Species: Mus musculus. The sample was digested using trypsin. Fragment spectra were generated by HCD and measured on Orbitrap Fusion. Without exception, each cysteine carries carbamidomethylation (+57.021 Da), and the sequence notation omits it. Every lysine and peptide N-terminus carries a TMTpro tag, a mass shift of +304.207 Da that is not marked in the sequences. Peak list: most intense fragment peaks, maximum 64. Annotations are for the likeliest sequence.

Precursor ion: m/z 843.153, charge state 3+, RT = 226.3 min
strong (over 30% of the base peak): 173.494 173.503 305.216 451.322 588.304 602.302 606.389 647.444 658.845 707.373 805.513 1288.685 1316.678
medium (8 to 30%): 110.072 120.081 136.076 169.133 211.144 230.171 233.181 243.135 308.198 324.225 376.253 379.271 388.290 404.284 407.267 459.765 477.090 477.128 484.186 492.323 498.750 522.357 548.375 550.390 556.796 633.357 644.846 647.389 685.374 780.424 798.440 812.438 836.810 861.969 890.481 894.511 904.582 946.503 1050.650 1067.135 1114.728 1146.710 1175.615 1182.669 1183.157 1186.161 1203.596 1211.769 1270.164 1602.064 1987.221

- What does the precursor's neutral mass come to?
  Take the m/z, subtract 1.00728, multiply what remains by 3, and you get 2526.437 Da.

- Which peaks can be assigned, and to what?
  211.144 (int PL) | 305.216 (cleaved tag) | 308.198 (int PLP) | 324.225 (y3 2+) | 407.267 (int PPLV) | 451.322 (y1) | 550.390 (y2) | 602.302 (b7 2+) | 606.389 (y9 2+) | 647.444 (y3) | 658.845 (b8 2+) | 707.373 (b9 2+) | 805.513 (y5) | 812.438 (b11 2+) | 861.969 (b12 2+) | 890.481 (b13 2+) | 904.582 (y6) | 946.503 (b5) | 1114.728 (y8) | 1203.596 (b7) | 1211.769 (y9) | 1288.685 (a8) | 1316.678 (b8)

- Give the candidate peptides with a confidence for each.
  DRCPLPCIPPLVGTPVK (prob. 99%)

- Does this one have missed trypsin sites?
  The number of missed sites is 1: after R2.

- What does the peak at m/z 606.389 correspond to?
  The ion at m/z 606.389 is y9 2+, corresponding to the last 9 residues (PPLVGTPVK), charge 2+.

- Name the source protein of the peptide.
  Rac GTPase-activating protein 1 (Racgap1, Q9WVM1), residues 330 to 346.